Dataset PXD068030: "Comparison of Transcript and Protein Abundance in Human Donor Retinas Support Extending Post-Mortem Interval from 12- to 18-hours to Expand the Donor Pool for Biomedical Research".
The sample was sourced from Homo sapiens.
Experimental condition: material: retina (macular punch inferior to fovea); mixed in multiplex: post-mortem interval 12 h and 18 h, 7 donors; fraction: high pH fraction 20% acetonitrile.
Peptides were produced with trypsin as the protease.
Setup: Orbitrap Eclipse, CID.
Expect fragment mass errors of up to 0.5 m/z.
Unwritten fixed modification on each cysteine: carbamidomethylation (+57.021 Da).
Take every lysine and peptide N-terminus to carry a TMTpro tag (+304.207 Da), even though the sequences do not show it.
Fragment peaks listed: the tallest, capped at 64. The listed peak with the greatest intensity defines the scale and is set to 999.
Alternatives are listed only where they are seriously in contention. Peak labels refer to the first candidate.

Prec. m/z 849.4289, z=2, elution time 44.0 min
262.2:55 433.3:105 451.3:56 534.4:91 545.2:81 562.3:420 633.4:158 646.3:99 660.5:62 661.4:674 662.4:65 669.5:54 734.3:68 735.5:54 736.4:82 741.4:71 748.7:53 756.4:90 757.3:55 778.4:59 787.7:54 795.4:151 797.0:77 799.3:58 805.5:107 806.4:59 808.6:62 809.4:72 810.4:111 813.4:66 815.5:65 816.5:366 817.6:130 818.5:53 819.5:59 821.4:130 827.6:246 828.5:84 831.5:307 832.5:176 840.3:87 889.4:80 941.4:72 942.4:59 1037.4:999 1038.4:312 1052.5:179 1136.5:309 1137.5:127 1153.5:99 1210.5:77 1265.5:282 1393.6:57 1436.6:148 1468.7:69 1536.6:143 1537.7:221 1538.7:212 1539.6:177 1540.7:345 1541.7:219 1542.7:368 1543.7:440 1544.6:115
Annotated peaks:
y2: 262.2
y6: 646.3
y7: 809.4
y9: 1037.4
y10: 1136.5
y11: 1265.5
b1: 433.3
b2: 562.3
b3: 661.4
b5: 889.4
b6: 1052.5
b7: 1153.5
b8: 1210.5
b10: 1436.6
b4-NH3: 741.4
a2: 534.4
a3: 633.4
y5 or b2-NH3: 545.2
p-H2O++: 840.3
b3 isotope: 662.4
y9 isotope: 1038.4
y10 isotope: 1137.5
Putative peptide: QEVPMYTGPESR (probable); or QEVPMYTGSEPR (outside chance)
More than one sequence is compatible with the scan.
Mods: only the fixed ones; Formula: C67[13C]7H117N17[15N]2O24S; Monoisotopic mass: 1696.8415 Da; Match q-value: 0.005; Taxon: Homo sapiens; Measured neutral mass: 1696.843 Da; Stretches of unproven order: P4-M5, P9-E10, S11-R12